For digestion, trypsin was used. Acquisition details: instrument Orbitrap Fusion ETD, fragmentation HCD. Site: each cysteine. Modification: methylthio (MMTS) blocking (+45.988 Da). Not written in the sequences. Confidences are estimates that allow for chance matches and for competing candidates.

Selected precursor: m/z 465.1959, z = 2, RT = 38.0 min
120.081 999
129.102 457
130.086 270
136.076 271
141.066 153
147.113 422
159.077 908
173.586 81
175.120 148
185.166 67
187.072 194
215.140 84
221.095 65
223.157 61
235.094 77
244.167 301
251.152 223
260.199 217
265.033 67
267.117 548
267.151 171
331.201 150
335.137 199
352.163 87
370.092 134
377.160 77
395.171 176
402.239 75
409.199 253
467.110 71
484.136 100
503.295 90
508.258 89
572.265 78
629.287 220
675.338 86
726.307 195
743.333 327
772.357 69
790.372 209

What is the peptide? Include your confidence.
1. DANGYCIK (confidence 0.99)

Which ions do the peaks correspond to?
129.10 y1-18, 130.09 y1-17, 136.08 Imm-Y, 147.11 y1, 159.08 a2, 187.07 b2, 260.20 y2, 335.14 NGY internal, 370.09 GYC internal, 409.20 y3, 484.14 NGYC internal, 572.27 y4, 629.29 y5, 726.31 y6-17, 743.33 y6

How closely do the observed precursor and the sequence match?
m/z (calc) = 465.1964; error = -1.1 ppm.

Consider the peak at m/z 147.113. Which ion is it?
The ion y1 accounts for m/z 147.113: the last residue (K), charge 1+.

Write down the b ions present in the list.
b2.